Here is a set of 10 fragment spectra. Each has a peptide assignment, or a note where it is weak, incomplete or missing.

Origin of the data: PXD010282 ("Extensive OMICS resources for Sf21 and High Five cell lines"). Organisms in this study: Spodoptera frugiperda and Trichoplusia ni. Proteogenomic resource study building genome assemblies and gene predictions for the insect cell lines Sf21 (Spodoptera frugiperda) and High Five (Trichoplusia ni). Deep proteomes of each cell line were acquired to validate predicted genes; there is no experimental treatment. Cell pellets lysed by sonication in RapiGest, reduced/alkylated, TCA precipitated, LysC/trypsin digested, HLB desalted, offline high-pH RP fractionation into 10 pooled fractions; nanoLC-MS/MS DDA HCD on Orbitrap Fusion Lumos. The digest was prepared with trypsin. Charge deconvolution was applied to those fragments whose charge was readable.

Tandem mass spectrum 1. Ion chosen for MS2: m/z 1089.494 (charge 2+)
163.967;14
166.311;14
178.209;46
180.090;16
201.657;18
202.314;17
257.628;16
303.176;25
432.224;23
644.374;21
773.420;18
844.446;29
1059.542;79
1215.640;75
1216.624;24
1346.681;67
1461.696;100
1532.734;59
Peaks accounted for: [(303.176, "y2 +QR"), (432.224, "y3 +E"), (644.374, "y5 +LV"), (773.420, "y6 +E"), (844.446, "y7 +A"), (1059.542, "y9 +SQ"), (1215.640, "y11 +GV"), (1346.681, "y12 +M"), (1461.696, "y13 +D"), (1532.734, "y14 +A")]
Putative peptide: ADVN[Deamidated]GGMADMGVSQAELVEQR
Est. probability: 90%
Other possibilities: none
From protein: Facilitated trehalose transporter Tret1-2 homolog isoform X1 (LOC113497880, A0A7E5VZC9) | Residues: 47-67 | Observed mass: 2176.973 Da

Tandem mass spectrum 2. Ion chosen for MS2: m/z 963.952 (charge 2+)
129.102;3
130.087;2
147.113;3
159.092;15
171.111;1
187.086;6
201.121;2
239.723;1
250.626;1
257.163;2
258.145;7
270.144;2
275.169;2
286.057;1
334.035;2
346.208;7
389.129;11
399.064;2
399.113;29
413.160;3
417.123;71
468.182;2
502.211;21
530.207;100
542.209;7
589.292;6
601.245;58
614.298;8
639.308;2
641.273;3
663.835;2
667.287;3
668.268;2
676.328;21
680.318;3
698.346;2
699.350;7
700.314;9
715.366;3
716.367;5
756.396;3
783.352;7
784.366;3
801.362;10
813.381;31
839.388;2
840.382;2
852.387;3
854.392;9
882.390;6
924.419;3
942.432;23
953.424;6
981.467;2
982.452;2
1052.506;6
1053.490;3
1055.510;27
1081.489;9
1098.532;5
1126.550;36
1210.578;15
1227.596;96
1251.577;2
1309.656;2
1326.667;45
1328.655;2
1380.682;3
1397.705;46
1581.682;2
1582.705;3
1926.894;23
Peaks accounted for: [(147.113, "y1 +K"), (275.169, "y2 +Q"), (346.208, "y3 +A"), (589.292, "y5 +NE"), (676.328, "y6 +S"), (813.381, "y7 +H"), (942.432, "y8 +E"), (1055.510, "y9 +L"), (1126.550, "y10 +A"), (1227.596, "y11 +T"), (614.298, "y11++"), (1326.667, "y12 +V"), (663.835, "y12++"), (1397.705, "y13 +A"), (699.350, "y13++"), (417.123, "b3 +C[Pyro-carbamidomethyl]SW"), (530.207, "b4 +L"), (601.245, "b5 +A"), (700.314, "b6 +V"), (801.362, "b7 +T"), (1251.577, "b11"), (1581.682, "b14 +SNE"), (129.102, "y1-H2O"), (130.087, "y1-NH3"), (257.163, "y2-H2O"), (258.145, "y2-NH3"), (924.419, "y8-H2O"), (1210.578, "y11-NH3"), (1309.656, "y12-NH3"), (1380.682, "y13-NH3"), (399.113, "b3-H2O"), (783.352, "b7-H2O"), (854.392, "b8-H2O"), (882.390, "b16-NH3++"), (389.129, "a3"), (502.211, "a4"), (1926.894, "precursor"), (171.111, "internal-AV"), (201.121, "internal-VT"), (468.182, "internal-EHSN"), (159.092, "imm W")]
Putative peptide: C[Pyro-carbamidomethyl]SWLAVTALEHSNEAQK
Est. probability: 70%
Other possibilities: none
Observed mass: 1925.889 Da

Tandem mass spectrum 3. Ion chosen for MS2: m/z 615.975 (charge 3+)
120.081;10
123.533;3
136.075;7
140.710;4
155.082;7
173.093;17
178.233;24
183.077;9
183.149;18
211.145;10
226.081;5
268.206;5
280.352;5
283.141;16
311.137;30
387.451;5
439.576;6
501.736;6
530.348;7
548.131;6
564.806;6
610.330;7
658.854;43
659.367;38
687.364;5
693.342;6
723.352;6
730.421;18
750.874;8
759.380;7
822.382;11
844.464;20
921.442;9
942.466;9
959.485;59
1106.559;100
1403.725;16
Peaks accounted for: [(530.348, "y4"), (730.421, "y6 +AE"), (844.464, "y7 +N"), (959.485, "y8 +N[Deamidated]"), (1106.559, "y9 +F"), (610.330, "y10++ +L"), (658.854, "y11++ +P"), (1403.725, "y12 +S"), (759.380, "y13++ +N"), (942.466, "y8-NH3"), (750.874, "y13-NH3++"), (183.077, "b2-H2O"), (311.137, "b3-H2O"), (173.093, "a2"), (183.149, "internal-PL-CO"), (211.145, "internal-PL"), (120.081, "imm F")]
Putative peptide: EAQNSPLFN[Deamidated]NAEINRK
Est. probability: 95%
Other possibilities: none
From protein: Vacuolar protein-sorting-associated protein 25 (LOC113501516, A0A7E5WCQ0) | Residues: 52-67 | Observed mass: 1844.903 Da

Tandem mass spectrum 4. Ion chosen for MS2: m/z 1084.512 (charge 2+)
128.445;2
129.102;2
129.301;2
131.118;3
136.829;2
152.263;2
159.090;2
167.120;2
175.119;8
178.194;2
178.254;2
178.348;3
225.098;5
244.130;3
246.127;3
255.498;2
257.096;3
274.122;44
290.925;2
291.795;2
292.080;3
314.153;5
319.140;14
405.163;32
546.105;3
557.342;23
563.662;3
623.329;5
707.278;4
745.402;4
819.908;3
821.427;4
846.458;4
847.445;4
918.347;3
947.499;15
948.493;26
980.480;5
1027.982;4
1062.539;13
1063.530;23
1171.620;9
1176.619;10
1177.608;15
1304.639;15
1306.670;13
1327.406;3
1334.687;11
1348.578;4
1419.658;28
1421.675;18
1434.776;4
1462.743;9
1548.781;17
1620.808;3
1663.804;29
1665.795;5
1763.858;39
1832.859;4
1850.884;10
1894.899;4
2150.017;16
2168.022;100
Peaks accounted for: [(175.119, "y1 +R"), (557.342, "y5"), (745.402, "y7 +GM"), (846.458, "y8 +T"), (947.499, "y9 +T"), (274.122, "b2 +LC[Carbamidomethyl]"), (405.163, "b3 +M"), (246.127, "a2")]
Putative peptide: LC[Carbamidomethyl]MVDKDELDTTGMPLTAR as its M+2 isotope
Est. probability: 90%
Other possibilities: none
From protein: 1-Cys peroxiredoxin (LOC113495619, A0A7E5VPM0) | Residues: 111-129 | Observed mass: 2167.009 Da (M+2 peak)

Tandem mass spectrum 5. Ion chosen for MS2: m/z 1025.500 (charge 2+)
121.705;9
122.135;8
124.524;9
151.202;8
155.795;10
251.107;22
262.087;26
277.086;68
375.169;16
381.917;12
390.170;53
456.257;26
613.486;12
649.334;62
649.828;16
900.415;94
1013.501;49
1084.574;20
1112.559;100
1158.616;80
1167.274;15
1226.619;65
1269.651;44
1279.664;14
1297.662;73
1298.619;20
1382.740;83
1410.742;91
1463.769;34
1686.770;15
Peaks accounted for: [(251.107, "y2 +TM"), (456.257, "b4"), (900.415, "b8"), (1013.501, "b9 +I"), (1112.559, "b10 +V"), (1226.619, "b11 +N"), (1297.662, "b12 +A"), (649.334, "b12++"), (1410.742, "b13 +I"), (1279.664, "b12-H2O"), (1084.574, "a10"), (1269.651, "a12"), (1382.740, "a13"), (277.086, "internal-M[Oxidation]E"), (390.170, "internal-IM[Oxidation]E")]
Putative peptide: ALRN[Deamidated]NQSDIVNAIM[Oxidation]ELTM
Est. probability: 70%
Other possibilities: ALRNN[Deamidated]QSDIVNAIM[Oxidation]ELTM - 15%
Observed mass: 2048.985 Da

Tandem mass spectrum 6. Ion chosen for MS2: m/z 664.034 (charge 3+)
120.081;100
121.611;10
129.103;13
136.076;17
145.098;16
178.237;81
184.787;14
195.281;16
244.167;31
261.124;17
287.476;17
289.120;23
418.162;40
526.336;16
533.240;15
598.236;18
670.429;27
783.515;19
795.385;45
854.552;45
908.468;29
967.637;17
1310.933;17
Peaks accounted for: [(244.167, "y2 +PK"), (670.429, "y6"), (783.515, "y7 +I"), (854.552, "y8 +A"), (967.637, "y9 +L"), (533.240, "b5"), (129.103, "y1-H2O"), (145.098, "a2"), (120.081, "imm F")]
Putative peptide: TAM[Oxidation]NVNDIFLAIANKLPK as its M+1 isotope
Est. probability: 90%
Other possibilities: none
Observed mass: 1989.080 Da (M+1 peak)

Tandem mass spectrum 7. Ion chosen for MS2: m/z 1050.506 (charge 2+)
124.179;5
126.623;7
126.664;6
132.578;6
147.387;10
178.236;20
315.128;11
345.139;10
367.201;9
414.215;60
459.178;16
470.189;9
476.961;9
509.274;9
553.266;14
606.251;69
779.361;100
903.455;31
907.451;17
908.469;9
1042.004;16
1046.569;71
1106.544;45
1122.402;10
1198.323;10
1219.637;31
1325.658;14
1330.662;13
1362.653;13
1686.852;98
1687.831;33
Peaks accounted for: [(367.201, "y3 +GYK"), (553.266, "y5 +GE"), (779.361, "y7 +PE"), (907.451, "y8 +K"), (1106.544, "y10 +AQ"), (1219.637, "y11 +L"), (345.139, "b3 +[Carbamyl]-TAE"), (459.178, "b4 +N"), (606.251, "b5 +F"), (1330.662, "y12-NH3"), (1042.004, "precursor-NH3++"), (315.128, "internal-AEN"), (470.189, "internal-PEGEG")]
Putative peptide: [Carbamyl]-TAENFFQLAQKPEGEGYK
Est. probability: 90%
Other possibilities: none
From protein: Peptidyl-prolyl cis-trans isomerase (LOC113507560, A0A7E5X1C1) | Residues: 58-75 | Observed mass: 2098.997 Da

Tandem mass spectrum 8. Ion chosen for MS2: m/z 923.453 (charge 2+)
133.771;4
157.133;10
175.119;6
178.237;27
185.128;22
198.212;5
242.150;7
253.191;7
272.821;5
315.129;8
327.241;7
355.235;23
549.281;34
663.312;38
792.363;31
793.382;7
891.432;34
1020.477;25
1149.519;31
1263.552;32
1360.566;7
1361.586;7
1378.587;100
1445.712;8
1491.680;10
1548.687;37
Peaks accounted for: [(175.119, "y1 +R"), (549.281, "y4 +PNY"), (663.312, "y5 +N"), (792.363, "y6 +E"), (891.432, "y7 +V"), (1020.477, "y8 +E"), (1149.519, "y9 +E"), (1263.552, "y10 +N"), (1378.587, "y11 +N[Deamidated]"), (1491.680, "y12 +L"), (1548.687, "y13 +G"), (185.128, "b2 +AL"), (355.235, "b4 +LG"), (1360.566, "y11-H2O"), (157.133, "a2"), (327.241, "a4")]
Putative peptide: ALLGLN[Deamidated]NEEVENPNYR
Est. probability: 95%
Other possibilities: none
Observed mass: 1844.891 Da

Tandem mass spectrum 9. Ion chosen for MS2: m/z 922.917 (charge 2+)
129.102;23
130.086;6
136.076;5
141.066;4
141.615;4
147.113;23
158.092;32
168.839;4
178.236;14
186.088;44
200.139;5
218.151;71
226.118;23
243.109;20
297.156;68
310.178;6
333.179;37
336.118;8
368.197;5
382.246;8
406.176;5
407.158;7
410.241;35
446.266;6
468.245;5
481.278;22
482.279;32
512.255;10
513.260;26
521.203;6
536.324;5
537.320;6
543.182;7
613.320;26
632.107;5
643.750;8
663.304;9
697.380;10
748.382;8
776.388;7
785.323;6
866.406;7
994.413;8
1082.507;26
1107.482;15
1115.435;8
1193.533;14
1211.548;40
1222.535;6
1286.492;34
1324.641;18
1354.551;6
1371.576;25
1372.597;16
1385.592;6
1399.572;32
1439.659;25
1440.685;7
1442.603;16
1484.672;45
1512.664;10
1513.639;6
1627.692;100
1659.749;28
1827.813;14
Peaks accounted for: [(147.113, "y1 +K"), (218.151, "y2 +A"), (333.179, "y3 +D"), (446.266, "y4 +I"), (1082.507, "y10"), (1211.548, "y11 +E"), (1324.641, "y12 +I"), (1439.659, "y13 +D"), (1659.749, "y15 +GY"), (186.088, "b2 +NA"), (243.109, "b3 +G"), (406.176, "b4 +Y"), (521.203, "b5 +D"), (1115.435, "b10"), (1286.492, "b12 +NG"), (1399.572, "b13 +I"), (1512.664, "b14 +I"), (1627.692, "b15 +D"), (129.102, "y1-H2O"), (130.086, "y1-NH3"), (200.139, "y2-H2O"), (1193.533, "y11-H2O"), (158.092, "a2"), (1371.576, "a13"), (1484.672, "a14"), (336.118, "internal-GYD"), (407.158, "internal-AGYD"), (136.076, "imm Y")]
Putative peptide: NAGYDIESENNGIIDAK plus a sodium ion in place of a proton (+21.982 Da), site not determined
Est. probability: 90%
Other possibilities: none
From protein: T-complex protein 1 subunit theta (LOC113498305, A0A7E5W0E1) | Residues: 477-493 | Observed mass: 1843.819 Da

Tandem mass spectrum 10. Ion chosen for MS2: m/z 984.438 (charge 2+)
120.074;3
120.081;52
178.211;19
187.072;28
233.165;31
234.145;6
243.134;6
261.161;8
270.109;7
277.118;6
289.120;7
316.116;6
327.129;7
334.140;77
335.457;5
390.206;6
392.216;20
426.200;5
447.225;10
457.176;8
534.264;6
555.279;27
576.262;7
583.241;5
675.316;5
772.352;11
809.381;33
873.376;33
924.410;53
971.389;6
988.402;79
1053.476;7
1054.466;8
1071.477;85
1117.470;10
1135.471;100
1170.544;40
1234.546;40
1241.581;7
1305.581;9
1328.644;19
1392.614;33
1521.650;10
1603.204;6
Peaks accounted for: [(234.145, "y2 +SK"), (392.216, "y4 +GT"), (555.279, "y5 +Y"), (873.376, "y8 +GNM[Oxidation]"), (988.402, "y9 +N[Deamidated]"), (1135.471, "y10 +F"), (1234.546, "y11 +V"), (1305.581, "y12 +A"), (1392.614, "y13 +S"), (1521.650, "y14 +E"), (187.072, "b2 +GE"), (334.140, "b3 +F"), (447.225, "b4 +I"), (576.262, "b5 +E"), (809.381, "y8-CH4SO"), (924.410, "y9-CH4SO"), (971.389, "y9-NH3"), (1071.477, "y10-CH4SO"), (1117.470, "y10-H2O"), (1170.544, "y11-CH4SO"), (1241.581, "y12-CH4SO"), (233.165, "internal-FI-CO"), (243.134, "internal-IE"), (261.161, "internal-FI"), (277.118, "internal-EF"), (390.206, "internal-EFI"), (120.081, "imm F")]
Putative peptide: GEFIESAVFN[Deamidated]GNM[Oxidation]YGTSK
Est. probability: 99%
Other possibilities: none
From protein: guanylate kinase (LOC113496570, A0A7E5VTJ5) | Residues: 70-87 | Observed mass: 1966.861 Da